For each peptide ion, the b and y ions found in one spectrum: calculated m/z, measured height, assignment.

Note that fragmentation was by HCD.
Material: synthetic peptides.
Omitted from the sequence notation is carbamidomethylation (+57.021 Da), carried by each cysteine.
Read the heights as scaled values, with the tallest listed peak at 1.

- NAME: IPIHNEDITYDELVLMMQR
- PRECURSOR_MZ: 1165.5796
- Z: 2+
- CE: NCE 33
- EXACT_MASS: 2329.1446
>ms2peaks
picco 175.119 int. 0.71 = y1
picco 211.144 int. 0.45 = b2
picco 303.178 int. 0.17 = y2
picco 324.228 int. 0.06 = b3
picco 434.218 int. 0.22 = y3
picco 461.287 int. 0.34 = b4
picco 565.258 int. 0.32 = y4
picco 575.330 int. 0.17 = b5
picco 678.343 int. 0.46 = y5
picco 704.373 int. 0.19 = b6
picco 777.411 int. 0.21 = y6
picco 819.400 int. 0.49 = b7
picco 890.495 int. 0.26 = y7
picco 932.484 int. 0.15 = b8
picco 1003.969 int. 0.88 = y16++
picco 1019.538 int. 0.70 = y8
picco 1109.038 int. 0.35 = y18++
picco 1134.565 int. 0.38 = y9
picco 1196.595 int. 0.09 = b10
picco 1297.628 int. 0.56 = y10
picco 1311.622 int. 0.11 = b11
picco 1398.676 int. 1.00 = y11
picco 1440.664 int. 0.19 = b12
picco 1511.760 int. 0.53 = y12
picco 1626.787 int. 0.53 = y13
picco 1755.829 int. 0.33 = y14
picco 1869.872 int. 0.42 = y15

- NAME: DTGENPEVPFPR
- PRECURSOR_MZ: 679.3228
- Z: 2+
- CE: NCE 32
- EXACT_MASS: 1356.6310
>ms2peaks
picco 175.119 int. 0.03 = y1
picco 217.082 int. 0.11 = b2
picco 272.172 int. 0.10 = y2
picco 274.103 int. 0.03 = b3
picco 403.146 int. 0.10 = b4
picco 419.240 int. 0.03 = y3
picco 421.232 int. 0.14 = y7++
picco 478.253 int. 0.02 = y8++
picco 516.293 int. 0.81 = y4
picco 517.189 int. 0.06 = b5
picco 615.361 int. 0.26 = y5
picco 743.284 int. 0.02 = b7
picco 744.404 int. 0.09 = y6
picco 841.457 int. 1.00 = y7
picco 955.500 int. 0.27 = y8
picco 1084.542 int. 0.02 = y9
picco 1141.564 int. 0.06 = y10

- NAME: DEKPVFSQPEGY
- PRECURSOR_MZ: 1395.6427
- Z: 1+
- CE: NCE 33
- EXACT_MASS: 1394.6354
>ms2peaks
picco 182.081 int. 0.05 = y1
picco 239.103 int. 0.02 = y2
picco 245.077 int. 0.04 = b2
picco 368.145 int. 0.05 = y3
picco 373.172 int. 0.15 = b3
picco 465.198 int. 1.00 = y4
picco 470.225 int. 0.18 = b4
picco 569.293 int. 0.33 = b5
picco 593.257 int. 0.11 = y5
picco 716.361 int. 0.41 = b6
picco 803.393 int. 0.19 = b7
picco 827.357 int. 0.09 = y7
picco 931.452 int. 0.55 = b8
picco 1023.478 int. 0.26 = y9
picco 1028.505 int. 0.02 = b9
picco 1151.573 int. 0.10 = y10
picco 1157.547 int. 0.05 = b10
picco 1214.569 int. 0.03 = b11
picco 1280.616 int. 0.05 = y11

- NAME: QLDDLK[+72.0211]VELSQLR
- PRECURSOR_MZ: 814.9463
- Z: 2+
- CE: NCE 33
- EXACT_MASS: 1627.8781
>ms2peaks
picco 175.119 int. 0.36 = y1
picco 242.150 int. 0.11 = b2
picco 288.203 int. 0.07 = y2
picco 357.177 int. 0.08 = b3
picco 416.262 int. 0.08 = y3
picco 472.204 int. 0.08 = b4
picco 503.294 int. 0.28 = y4
picco 585.288 int. 0.07 = b5
picco 616.378 int. 0.33 = y5
picco 694.375 int. 0.02 = y11++
picco 745.420 int. 0.80 = y6
picco 785.404 int. 0.02 = b6
picco 844.489 int. 1.00 = y7
picco 1044.605 int. 0.84 = y8
picco 1157.689 int. 0.27 = y9
picco 1272.716 int. 0.23 = y10
picco 1387.743 int. 0.58 = y11
picco 1500.827 int. 0.04 = y12

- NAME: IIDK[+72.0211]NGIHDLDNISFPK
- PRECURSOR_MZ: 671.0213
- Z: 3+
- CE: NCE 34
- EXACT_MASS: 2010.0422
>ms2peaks
picco 147.113 int. 0.16 = y1
picco 227.175 int. 0.16 = b2
picco 244.166 int. 1.00 = y2
picco 342.202 int. 0.03 = b3
picco 391.234 int. 0.14 = y3
picco 478.266 int. 0.13 = y4
picco 591.350 int. 0.02 = y5
picco 593.299 int. 0.10 = y10++
picco 653.836 int. 0.02 = b11++
picco 678.351 int. 0.04 = y12++
picco 705.393 int. 0.09 = y6
picco 735.373 int. 0.07 = y13++
picco 820.420 int. 0.07 = y7
picco 835.431 int. 0.07 = y14++
picco 884.449 int. 0.09 = b15++
picco 892.944 int. 0.31 = y15++
picco 933.504 int. 0.07 = y8
picco 949.486 int. 0.11 = y16++
picco 963.526 int. 0.01 = b8
picco 1048.531 int. 0.16 = y9
picco 1078.553 int. 0.02 = b9
picco 1185.590 int. 0.25 = y10
picco 1298.674 int. 0.02 = y11
picco 1355.695 int. 0.05 = y12
picco 1420.707 int. 0.03 = b12
picco 1469.738 int. 0.05 = y13

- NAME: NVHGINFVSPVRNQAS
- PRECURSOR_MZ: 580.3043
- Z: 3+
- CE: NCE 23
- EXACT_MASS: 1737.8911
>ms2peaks
picco 106.050 int. 0.08 = y1
picco 177.087 int. 0.06 = y2
picco 214.119 int. 0.01 = b2
picco 318.167 int. 0.01 = b6++
picco 351.178 int. 0.03 = b3
picco 386.209 int. 0.54 = y7++
picco 391.701 int. 0.37 = b7++
picco 429.725 int. 0.39 = y8++
picco 441.235 int. 0.34 = b8++
picco 479.259 int. 0.02 = y9++
picco 484.751 int. 0.43 = b9++
picco 521.283 int. 0.04 = b5
picco 533.277 int. 0.02 = b10++
picco 552.793 int. 0.02 = y10++
picco 575.290 int. 0.05 = y5
picco 635.326 int. 0.13 = b6
picco 660.862 int. 0.02 = b12++
picco 666.357 int. 0.07 = y12++
picco 674.358 int. 0.04 = y6
picco 717.884 int. 0.02 = b13++
picco 763.397 int. 0.02 = y14++
picco 771.411 int. 0.70 = y7
picco 781.913 int. 0.23 = b14++
picco 782.394 int. 0.99 = b7
picco 817.432 int. 0.15 = b15++
picco 858.443 int. 1.00 = y8
picco 881.463 int. 0.24 = b8
picco 957.511 int. 0.04 = y9
picco 968.495 int. 0.11 = b9

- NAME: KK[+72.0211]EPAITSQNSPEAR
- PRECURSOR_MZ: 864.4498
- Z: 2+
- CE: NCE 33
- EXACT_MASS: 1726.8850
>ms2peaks
picco 175.119 int. 0.05 = y1
picco 246.156 int. 0.09 = y2
picco 329.218 int. 0.16 = b2
picco 458.261 int. 0.21 = b3
picco 472.251 int. 0.06 = y4
picco 559.283 int. 0.03 = y5
picco 626.351 int. 0.03 = b5
picco 635.823 int. 0.06 = y12++
picco 673.326 int. 0.04 = y6
picco 700.344 int. 0.01 = y13++
picco 739.435 int. 0.06 = b6
picco 800.402 int. 0.04 = y14++
picco 801.385 int. 0.05 = y7
picco 840.483 int. 0.02 = b7
picco 888.417 int. 0.10 = y8
picco 989.465 int. 0.30 = y9
picco 1102.549 int. 0.13 = y10
picco 1173.586 int. 0.07 = y11
picco 1256.648 int. 0.01 = b11
picco 1270.639 int. 1.00 = y12
picco 1399.681 int. 0.35 = y13
picco 1599.797 int. 0.08 = y14

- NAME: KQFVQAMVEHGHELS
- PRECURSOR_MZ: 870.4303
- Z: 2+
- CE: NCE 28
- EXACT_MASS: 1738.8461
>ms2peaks
picco 110.071 int. 0.08 = imm. H
picco 257.161 int. 0.16 = b2
picco 404.229 int. 0.12 = b3
picco 485.235 int. 0.10 = y4
picco 503.298 int. 0.19 = b4
picco 542.257 int. 0.20 = y5
picco 679.316 int. 0.32 = y6
picco 696.846 int. 0.31 = b12++
picco 702.393 int. 0.09 = b6
picco 761.367 int. 0.91 = b13++
picco 806.383 int. 0.22 = y14++
picco 817.909 int. 1.00 = b14++
picco 833.434 int. 0.10 = b7
picco 907.427 int. 0.14 = y8
picco 1038.467 int. 0.13 = y9
picco 1061.545 int. 0.17 = b9
picco 1109.504 int. 0.28 = y10
picco 1198.604 int. 0.12 = b10
picco 1237.563 int. 0.20 = y11
picco 1336.631 int. 0.22 = y12
picco 1483.700 int. 0.18 = y13

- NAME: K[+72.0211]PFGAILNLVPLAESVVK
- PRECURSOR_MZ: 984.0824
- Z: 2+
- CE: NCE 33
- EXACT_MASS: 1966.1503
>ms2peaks
picco 147.113 int. 0.43 = y1
picco 246.181 int. 0.16 = y2
picco 298.176 int. 0.46 = b2
picco 432.282 int. 0.21 = y4
picco 445.245 int. 0.53 = b3
picco 502.266 int. 0.09 = b4
picco 561.324 int. 0.08 = y5
picco 573.303 int. 0.21 = b5
picco 632.361 int. 0.10 = y6
picco 686.387 int. 0.21 = b6
picco 799.471 int. 0.07 = b7
picco 842.498 int. 1.00 = y8
picco 913.514 int. 0.09 = b8
picco 941.567 int. 0.20 = y9
picco 1026.598 int. 0.13 = b9
picco 1054.651 int. 0.11 = y10
picco 1125.667 int. 0.21 = b10
picco 1168.694 int. 0.28 = y11
picco 1281.778 int. 0.33 = y12
picco 1394.862 int. 0.11 = y13

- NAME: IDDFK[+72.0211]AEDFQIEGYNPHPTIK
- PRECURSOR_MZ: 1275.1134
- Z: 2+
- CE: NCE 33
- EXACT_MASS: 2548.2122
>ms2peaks
picco 147.113 int. 0.23 = y1
picco 229.118 int. 0.25 = b2
picco 260.197 int. 0.20 = y2
picco 344.145 int. 0.67 = b3
picco 458.297 int. 1.00 = y4
picco 692.409 int. 0.46 = y6
picco 1026.537 int. 0.42 = y9
picco 1155.579 int. 0.20 = y10
picco 1268.663 int. 0.17 = y11
picco 1543.790 int. 0.22 = y13

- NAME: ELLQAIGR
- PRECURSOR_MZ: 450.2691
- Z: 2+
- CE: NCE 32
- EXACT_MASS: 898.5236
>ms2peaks
picco 175.119 int. 0.10 = y1
picco 232.140 int. 0.34 = y2
picco 243.134 int. 0.29 = b2
picco 272.664 int. 0.02 = y5++
picco 329.206 int. 0.03 = y6++
picco 345.224 int. 0.28 = y3
picco 356.218 int. 0.02 = b3
picco 416.262 int. 1.00 = y4
picco 544.320 int. 0.90 = y5
picco 657.404 int. 0.76 = y6
picco 770.488 int. 0.03 = y7